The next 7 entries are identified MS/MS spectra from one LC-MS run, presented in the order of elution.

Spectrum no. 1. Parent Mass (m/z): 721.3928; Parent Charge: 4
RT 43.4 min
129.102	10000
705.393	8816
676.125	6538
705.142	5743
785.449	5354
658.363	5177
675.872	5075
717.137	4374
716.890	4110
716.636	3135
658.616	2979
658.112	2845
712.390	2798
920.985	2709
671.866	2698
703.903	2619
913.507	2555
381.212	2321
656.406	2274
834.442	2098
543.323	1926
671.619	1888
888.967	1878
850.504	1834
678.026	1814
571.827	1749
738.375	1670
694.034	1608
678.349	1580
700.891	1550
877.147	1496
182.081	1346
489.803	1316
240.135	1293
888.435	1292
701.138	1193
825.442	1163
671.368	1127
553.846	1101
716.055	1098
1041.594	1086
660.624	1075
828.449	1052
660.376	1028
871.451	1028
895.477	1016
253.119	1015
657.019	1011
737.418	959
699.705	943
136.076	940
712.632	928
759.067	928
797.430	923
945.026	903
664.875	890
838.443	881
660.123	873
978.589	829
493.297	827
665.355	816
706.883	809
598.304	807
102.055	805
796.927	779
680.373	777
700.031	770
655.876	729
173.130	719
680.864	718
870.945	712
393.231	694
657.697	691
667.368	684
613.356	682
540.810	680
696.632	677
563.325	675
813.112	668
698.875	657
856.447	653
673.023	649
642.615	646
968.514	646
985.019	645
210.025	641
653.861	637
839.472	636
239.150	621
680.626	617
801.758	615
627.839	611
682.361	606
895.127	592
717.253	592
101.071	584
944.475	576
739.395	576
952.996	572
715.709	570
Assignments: 182.081: y1 +Y; 253.119: y2 +A; 381.212: y3 +K; 737.418: y6 +EKV; 850.504: y7 +L; 978.589: y8 +K; 489.803: y8++; 553.846: y9++ +K; 703.903: y12++ +GNE; 796.927: y14++ +AD; 920.985: y16++ +TM(ox); 985.019: y17++ +K; 657.019: y17+++; 699.705: y18+++ +Q; 838.443: y22+++; 543.323: b5; 656.406: b6 +I; 785.449: b7 +E; 393.231: b7++; 913.507: b8 +Q; 1041.594: b9 +K; 571.827: b10++ +T; 680.864: b12++ +M(ox)A; 738.375: b13++ +D; 888.435: b16++ +GNE; 678.026: b18+++ +KK; 715.709: b19+++ +L; 834.442: b22+++ +EKV; 877.147: b23+++ +K; 239.150: b2-NH3; 563.325: b10-NH3++; 671.866: b12-H2O++; 705.142: precursor-CH4SO++++; 716.636: precursor-H2O++++; 716.890: precursor-NH3++++; 101.071: imm. Q; 102.055: imm. E; 136.076: imm. Y; 705.393: precursor-CH4SO++++ 13C; 717.137: precursor-NH3++++ 13C; 797.430: y14++ 13C
Assignment: RVISSIEQKTM(ox)ADGNEKKLEKVKAY with an M+1 precursor
Reliability: confident, 99%
Modifications: oxidation on M11 | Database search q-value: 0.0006 | From protein: 14-3-3 protein eta (YWHAH, Q04917) | Residues: 61-85 | Protein's organism: Homo sapiens | Measured neutral mass: 2881.542 Da (M+1 peak)

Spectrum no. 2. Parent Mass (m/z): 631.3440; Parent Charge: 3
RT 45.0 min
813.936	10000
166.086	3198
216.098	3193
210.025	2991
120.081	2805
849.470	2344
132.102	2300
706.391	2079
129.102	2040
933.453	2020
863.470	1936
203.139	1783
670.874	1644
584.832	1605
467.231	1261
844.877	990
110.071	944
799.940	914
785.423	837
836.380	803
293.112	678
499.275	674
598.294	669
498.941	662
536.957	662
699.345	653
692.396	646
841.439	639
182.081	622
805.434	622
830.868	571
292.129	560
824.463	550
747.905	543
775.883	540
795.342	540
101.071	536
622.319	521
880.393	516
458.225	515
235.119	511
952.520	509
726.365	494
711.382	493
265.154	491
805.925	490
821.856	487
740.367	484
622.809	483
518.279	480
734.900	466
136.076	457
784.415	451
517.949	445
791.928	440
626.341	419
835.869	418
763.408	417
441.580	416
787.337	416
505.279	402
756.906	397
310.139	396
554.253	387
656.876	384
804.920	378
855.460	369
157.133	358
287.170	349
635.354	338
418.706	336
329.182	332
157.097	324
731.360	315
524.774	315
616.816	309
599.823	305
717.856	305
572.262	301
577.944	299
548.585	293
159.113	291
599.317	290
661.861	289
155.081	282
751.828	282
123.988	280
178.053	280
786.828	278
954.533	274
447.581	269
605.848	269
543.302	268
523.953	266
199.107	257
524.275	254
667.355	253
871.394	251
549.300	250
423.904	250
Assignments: 166.086: y1 +F; 265.154: y2 +V; 622.319: y7; 584.832: b11++; 635.354: b12++ +T; 670.874: b13++ +A; 706.391: b14++ +A; 785.423: b16++ +TG; 813.936: b17++ +G; 863.470: b18++ +V; 661.861: b13-H2O++; 747.905: b15-H2O++; 216.098: GTG internal; 101.071: imm. Q; 120.081: imm. F
Assignment: RLQKRGTGGVDTAATGGVF with an M+1 precursor
Reliability: fairly confident, 90%
Modifications: none | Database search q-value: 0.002 | From protein: Creatine kinase U-type, mitochondrial (CKMT1A, P12532) | Residues: 349-367 | Protein's organism: Homo sapiens | Measured neutral mass: 1891.010 Da (M+1 peak)

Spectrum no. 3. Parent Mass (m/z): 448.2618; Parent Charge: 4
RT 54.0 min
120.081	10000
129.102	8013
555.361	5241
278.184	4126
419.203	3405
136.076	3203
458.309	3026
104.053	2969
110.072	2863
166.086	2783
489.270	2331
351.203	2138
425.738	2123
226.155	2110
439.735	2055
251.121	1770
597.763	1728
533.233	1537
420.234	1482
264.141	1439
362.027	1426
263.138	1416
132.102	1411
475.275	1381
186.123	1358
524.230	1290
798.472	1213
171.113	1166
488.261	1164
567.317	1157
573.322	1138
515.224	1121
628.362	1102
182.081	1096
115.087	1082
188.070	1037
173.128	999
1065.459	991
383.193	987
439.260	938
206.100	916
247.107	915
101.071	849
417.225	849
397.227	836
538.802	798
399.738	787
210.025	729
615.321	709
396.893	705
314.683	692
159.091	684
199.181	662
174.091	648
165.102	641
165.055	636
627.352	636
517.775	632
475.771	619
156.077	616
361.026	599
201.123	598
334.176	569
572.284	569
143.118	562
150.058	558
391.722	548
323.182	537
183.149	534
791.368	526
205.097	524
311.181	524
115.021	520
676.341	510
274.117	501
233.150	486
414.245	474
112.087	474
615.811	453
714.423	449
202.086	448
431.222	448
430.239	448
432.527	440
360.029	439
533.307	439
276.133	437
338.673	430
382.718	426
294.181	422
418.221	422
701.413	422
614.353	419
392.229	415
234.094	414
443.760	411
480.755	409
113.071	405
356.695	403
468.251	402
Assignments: 132.102: y1 +L; 458.309: y4 +GRI; 555.361: y5 +P; 278.184: y5++; 129.102: b2++ +KK; 186.123: b3++ +N; 383.193: b6++ +C(cam)PH; 439.735: b7++ +I; 489.270: b8++ +V; 538.802: b9++ +V; 567.317: b10++ +G; 431.222: b7-NH3++; 480.755: b8-NH3++; 443.760: precursor-NH3++++; 311.181: PGR internal; 110.072: imm. H; 112.087: imm. R-NH3
Assignment: KKNC(cam)PHIVVGTPGRIL with an M+1 precursor
Reliability: confident, 99%
Modifications: carbamidomethylation on C4 | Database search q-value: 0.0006 | From protein: Spliceosome RNA helicase DDX39B (DDX39B, Q13838) | Residues: 162-177 | Protein's organism: Homo sapiens | Measured neutral mass: 1789.018 Da (M+1 peak)

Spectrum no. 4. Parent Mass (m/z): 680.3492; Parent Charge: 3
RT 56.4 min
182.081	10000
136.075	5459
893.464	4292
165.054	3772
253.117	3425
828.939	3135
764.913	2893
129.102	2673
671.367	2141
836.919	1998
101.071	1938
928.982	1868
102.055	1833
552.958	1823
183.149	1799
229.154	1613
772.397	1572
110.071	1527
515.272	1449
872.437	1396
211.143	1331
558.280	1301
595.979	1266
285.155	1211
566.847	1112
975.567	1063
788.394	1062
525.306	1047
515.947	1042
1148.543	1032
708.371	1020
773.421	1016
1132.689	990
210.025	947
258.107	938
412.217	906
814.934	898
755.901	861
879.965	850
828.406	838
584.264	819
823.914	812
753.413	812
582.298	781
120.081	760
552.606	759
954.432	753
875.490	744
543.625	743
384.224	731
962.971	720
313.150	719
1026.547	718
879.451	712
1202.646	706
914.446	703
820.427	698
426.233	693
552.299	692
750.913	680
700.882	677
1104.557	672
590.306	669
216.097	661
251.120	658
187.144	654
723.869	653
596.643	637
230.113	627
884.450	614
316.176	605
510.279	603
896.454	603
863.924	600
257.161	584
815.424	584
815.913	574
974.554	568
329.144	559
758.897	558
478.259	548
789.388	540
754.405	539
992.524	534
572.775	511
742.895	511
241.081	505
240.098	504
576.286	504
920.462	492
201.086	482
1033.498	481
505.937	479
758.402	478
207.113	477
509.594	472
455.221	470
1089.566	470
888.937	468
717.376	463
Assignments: 182.081: y1 +Y; 253.117: y2 +A; 914.446: y16++; 962.971: y17++ +P; 211.143: b2 +LP; 426.233: b4 +SQ; 525.306: b5 +V; 753.413: b7 +ID; 552.299: b10++ +HGR; 700.882: b13++ +VPT; 764.913: b14++ +Q; 828.939: b15++ +Q; 893.464: b16++ +E; 928.982: b17++ +A; 755.901: b14-H2O++; 820.427: b15-NH3++; 884.450: b16-H2O++; 920.462: b17-NH3++; 183.149: a2; 313.150: PSQ internal; 329.144: QEA internal; 412.217: PSQV internal; 455.221: PTQQ internal; 584.264: PTQQE internal; 101.071: imm. Q; 102.055: imm. E; 110.071: imm. H; 136.075: imm. Y
Assignment: LPSQVIDHGRVPTQQEAY with an M+1 precursor
Reliability: confident, 99%
Modifications: none | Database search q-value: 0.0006 | From protein: Choline dehydrogenase, mitochondrial (CHDH, Q8NE62) | Residues: 403-420 | Protein's organism: Homo sapiens | Measured neutral mass: 2038.026 Da (M+1 peak)

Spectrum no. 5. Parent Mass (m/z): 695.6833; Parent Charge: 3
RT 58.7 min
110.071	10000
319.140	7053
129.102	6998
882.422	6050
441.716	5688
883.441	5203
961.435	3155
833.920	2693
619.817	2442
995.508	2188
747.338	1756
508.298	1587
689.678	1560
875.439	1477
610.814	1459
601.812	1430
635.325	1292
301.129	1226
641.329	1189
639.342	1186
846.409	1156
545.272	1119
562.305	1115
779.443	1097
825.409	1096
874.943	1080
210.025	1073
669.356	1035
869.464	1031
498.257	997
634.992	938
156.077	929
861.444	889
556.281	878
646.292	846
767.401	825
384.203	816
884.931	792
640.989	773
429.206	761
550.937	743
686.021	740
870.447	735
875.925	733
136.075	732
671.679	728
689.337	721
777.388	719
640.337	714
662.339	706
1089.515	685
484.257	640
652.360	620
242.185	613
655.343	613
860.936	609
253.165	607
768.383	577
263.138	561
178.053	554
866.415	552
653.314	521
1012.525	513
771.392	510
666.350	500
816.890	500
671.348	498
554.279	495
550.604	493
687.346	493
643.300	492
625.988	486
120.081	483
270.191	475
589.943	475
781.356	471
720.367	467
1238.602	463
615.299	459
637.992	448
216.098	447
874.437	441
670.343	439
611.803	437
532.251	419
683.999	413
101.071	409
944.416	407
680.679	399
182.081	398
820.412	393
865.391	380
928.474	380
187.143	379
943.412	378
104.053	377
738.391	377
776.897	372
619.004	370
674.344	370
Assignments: 182.081: y1 +Y; 319.140: y2 +H; 532.251: y4 +NV; 646.292: y5 +N; 747.338: y6 +T; 846.409: y7 +V; 961.435: y8 +D; 545.272: y9++ +K; 601.812: y10++ +L; 270.191: b2 +IR; 508.298: b4 +TH; 639.342: b5 +M; 767.401: b6 +Q; 384.203: b6++; 882.422: b7 +D; 441.716: b7++; 995.508: b8 +L; 498.257: b8++; 562.305: b9++ +K; 619.817: b10++ +D; 669.356: b11++ +V; 776.897: b13++ +TN; 833.920: b14++ +N; 301.129: y2-H2O; 944.416: y8-NH3; 253.165: b2-NH3; 865.391: b7-NH3; 610.814: b10-H2O++; 768.383: b13-NH3++; 825.409: b14-NH3++; 874.943: b15-NH3++; 689.678: precursor-NH3+++; 216.098: TN internal; 242.185: LK internal; 429.206: VTNN internal; 101.071: imm. Q; 104.053: imm. M; 110.071: imm. H; 136.075: imm. Y; 875.439: b15-NH3++ 13C
Assignment: IRTHMQDLKDVTNNVHY with an M+1 precursor
Reliability: confident, 99%
Modifications: none | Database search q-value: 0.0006 | From protein: Septin-7 (SEPTIN7, Q16181) | Residues: 290-306 | Protein's organism: Homo sapiens | Measured neutral mass: 2084.028 Da (M+1 peak)

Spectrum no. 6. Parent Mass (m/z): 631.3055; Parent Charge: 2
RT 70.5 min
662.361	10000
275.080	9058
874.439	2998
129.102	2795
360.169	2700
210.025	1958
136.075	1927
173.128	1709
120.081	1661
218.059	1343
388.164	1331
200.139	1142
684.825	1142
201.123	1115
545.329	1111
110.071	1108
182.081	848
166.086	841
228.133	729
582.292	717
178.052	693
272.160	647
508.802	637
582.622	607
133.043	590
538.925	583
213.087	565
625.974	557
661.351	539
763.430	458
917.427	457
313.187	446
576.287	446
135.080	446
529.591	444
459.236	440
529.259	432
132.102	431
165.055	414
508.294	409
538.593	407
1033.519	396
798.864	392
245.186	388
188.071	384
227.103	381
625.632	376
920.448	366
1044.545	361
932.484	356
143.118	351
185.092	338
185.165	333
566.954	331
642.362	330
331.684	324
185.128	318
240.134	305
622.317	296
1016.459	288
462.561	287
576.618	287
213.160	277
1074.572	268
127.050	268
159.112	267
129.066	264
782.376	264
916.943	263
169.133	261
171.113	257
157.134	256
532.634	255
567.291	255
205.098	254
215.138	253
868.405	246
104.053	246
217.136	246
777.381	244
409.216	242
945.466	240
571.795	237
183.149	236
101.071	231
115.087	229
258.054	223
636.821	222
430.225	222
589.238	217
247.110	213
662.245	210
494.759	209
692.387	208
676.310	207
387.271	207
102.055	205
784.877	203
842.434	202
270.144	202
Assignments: 166.086: y1 +F; 409.216: y3 +RS; 662.361: y6 +PGV; 331.684: y6++; 777.381: y7 +D; 874.439: y8 +P; 1044.545: y10 +GL; 218.059: b2 +C(cam)G; 275.080: b3 +G; 388.164: b4 +L; 133.043: a1; 360.169: a4; 143.118: GL-CO internal; 171.113: GL internal; 185.092: PD-CO internal; 213.087: PD internal; 228.133: GGL internal; 120.081: imm. F
Assignment: C(cam)GGLPDPGVRSF
Reliability: confident, 99%
Modifications: carbamidomethylation on C1 | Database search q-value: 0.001 | From protein: Hyaluronan and proteoglycan link protein 2 (HAPLN2, Q9GZV7) | Residues: 311-322 | Protein's organism: Homo sapiens | Measured neutral mass: 1260.596 Da

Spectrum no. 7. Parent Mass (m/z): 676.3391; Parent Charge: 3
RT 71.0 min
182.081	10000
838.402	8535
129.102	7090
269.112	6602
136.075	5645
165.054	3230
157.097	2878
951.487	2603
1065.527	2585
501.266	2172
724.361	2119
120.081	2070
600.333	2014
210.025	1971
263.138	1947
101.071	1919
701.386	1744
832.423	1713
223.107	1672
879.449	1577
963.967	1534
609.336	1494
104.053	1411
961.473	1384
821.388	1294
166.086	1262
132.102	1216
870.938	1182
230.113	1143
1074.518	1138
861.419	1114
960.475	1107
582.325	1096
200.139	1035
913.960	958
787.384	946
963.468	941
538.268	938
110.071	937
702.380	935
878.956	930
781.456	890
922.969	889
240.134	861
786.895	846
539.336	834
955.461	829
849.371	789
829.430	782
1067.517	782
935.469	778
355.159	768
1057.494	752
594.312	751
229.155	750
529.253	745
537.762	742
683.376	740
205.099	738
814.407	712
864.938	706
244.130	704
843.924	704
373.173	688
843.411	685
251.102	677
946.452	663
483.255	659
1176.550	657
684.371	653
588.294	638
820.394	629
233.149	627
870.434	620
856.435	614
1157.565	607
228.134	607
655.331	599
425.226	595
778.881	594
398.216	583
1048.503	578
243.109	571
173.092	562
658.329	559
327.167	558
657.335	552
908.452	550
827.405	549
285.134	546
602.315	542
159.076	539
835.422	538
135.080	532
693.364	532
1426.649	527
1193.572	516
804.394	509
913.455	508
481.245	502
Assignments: 182.081: y1 +Y; 269.112: y2 +S; 609.336: y5 +RLA; 724.361: y6 +D; 838.402: y7 +N; 951.487: y8 +L; 1065.527: y9 +N; 1193.572: y10 +Q; 963.468: y17++; 157.097: b2 +VG; 244.130: b3 +S; 373.173: b4 +E; 501.266: b5 +K; 600.333: b6 +V; 701.386: b7 +T; 832.423: b8 +M; 960.475: b9 +Q; 1074.518: b10 +N; 537.762: b10++; 594.312: b11++ +L; 786.895: b14++ +NDR; 878.956: b16++ +LA; 251.102: y2-H2O; 820.394: y7-H2O; 821.388: y7-NH3; 1048.503: y9-NH3; 1176.550: y10-NH3; 588.294: y10-H2O++; 355.159: b4-H2O; 483.255: b5-H2O; 582.325: b6-H2O; 683.376: b7-H2O; 814.407: b8-H2O; 1057.494: b10-NH3; 529.253: b10-NH3++; 870.434: b16-NH3++; 913.455: b17-H2O++; 913.960: b17-NH3++; 129.102: a2; 159.076: AS internal; 200.139: NL-CO internal; 228.134: NL internal; 243.109: QN internal; 101.071: imm. Q; 104.053: imm. M; 136.075: imm. Y; 538.268: b10++ 13C; 870.938: b16-NH3++ 13C; 961.473: b9 13C; 963.967: y17++ 13C
Assignment: VGSEKVTMQNLNDRLASY with an M+2 precursor
Reliability: fairly confident, 85%
Other contenders: VGSEKVTMQ(deam)NLNDRLASY with an M+1 precursor (doubtful, 10%)
The 1 Da shift has two readings: isotope or deamidation.
Modifications: none | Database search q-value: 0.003 | Measured neutral mass: 2025.995 Da (M+2 peak)

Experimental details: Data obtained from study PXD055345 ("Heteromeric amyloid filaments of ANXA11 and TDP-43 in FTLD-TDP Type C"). The sample material stems from Homo sapiens. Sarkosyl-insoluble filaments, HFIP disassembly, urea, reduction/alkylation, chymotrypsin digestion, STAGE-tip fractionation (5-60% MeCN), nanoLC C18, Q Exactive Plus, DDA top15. Recorded for this sample: material: prefrontal cortex, sarkosyl-insoluble filament extract; clinical group: FTLD-TDP type C; extract: sarkosyl-insoluble, chymotrypsin digest; fraction: 4. Proteins were subjected to digestion with chymotrypsin. Instrument used: Q Exactive Plus. Fragmentation used: HCD.